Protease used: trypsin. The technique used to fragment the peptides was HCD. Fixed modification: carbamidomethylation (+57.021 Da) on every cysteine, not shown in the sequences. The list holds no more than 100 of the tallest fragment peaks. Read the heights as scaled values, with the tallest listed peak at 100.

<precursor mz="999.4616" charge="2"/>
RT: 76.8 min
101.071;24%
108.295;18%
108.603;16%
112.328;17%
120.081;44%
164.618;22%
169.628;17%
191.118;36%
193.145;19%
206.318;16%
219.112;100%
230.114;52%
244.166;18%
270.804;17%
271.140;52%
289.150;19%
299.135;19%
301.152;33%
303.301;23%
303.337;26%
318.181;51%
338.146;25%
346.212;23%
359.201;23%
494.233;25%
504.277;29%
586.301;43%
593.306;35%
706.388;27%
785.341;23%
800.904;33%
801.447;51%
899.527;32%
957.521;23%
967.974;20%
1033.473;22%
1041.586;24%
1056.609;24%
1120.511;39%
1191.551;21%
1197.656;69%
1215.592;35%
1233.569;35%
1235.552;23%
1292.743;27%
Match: FAVANYTEHSLGSGSSTQAA [0.90]
Modifications: none
Molecular formula: C85H128N24O32
Calculated monoisotopic mass: 1996.9126 Da
Precursor error: -2.0 ppm
Explained intensity: 31%
Cleavages seen: 5 of 19
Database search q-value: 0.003
Observed mass: 1996.909 Da
Peptide ends: one end was not made by the enzyme
Assignments: 101.071 [immonium Q], 120.081 [immonium F], 191.118 [a2], 219.112 [b2], 271.140 [y3-18], 289.150 [y3], 301.152 [internal TQA], 318.181 [b3], 1033.473 [b9], 1120.511 [b10]